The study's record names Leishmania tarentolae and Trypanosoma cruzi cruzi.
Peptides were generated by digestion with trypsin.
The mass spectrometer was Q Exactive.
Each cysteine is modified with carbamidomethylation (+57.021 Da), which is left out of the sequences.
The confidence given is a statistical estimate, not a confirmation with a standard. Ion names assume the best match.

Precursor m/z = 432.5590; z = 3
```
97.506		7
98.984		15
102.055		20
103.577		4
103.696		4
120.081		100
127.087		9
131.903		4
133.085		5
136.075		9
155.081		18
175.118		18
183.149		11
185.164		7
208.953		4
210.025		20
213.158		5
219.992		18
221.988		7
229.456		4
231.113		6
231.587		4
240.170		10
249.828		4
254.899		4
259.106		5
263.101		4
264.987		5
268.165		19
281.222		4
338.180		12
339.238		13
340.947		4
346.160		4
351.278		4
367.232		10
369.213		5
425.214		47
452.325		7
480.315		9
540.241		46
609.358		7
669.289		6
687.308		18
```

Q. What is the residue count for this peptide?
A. Residue count: 11.

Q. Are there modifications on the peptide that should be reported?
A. No, none.

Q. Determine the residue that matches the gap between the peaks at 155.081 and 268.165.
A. The step is 113.084; leucine or isoleucine (L/I) has residue mass 113.084 and matches it.

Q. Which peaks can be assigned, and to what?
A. 102.055 (immonium E) | 120.081 (immonium F) | 127.087 (a2) | 136.075 (immonium Y) | 155.081 (b2) | 175.118 (y1) | 185.164 (int. IV-CO) | 213.158 (int. IV) | 240.170 (a3) | 263.101 (int. FD) | 268.165 (b3) | 338.180 (y2) | 339.238 (a4) | 367.232 (b4) | 425.214 (y3) | 452.325 (a5) | 480.315 (b5) | 540.241 (y4) | 609.358 (b6) | 687.308 (y5)

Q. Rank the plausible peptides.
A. GPIVLEFDSYR
How sure: very strong, 99%

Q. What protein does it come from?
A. Pyruvate dehydrogenase E1 component subunit alpha (C3747_2g671, O96865, Trypanosoma cruzi), residues 269 to 279 (not unique: other genes encoding it, 3).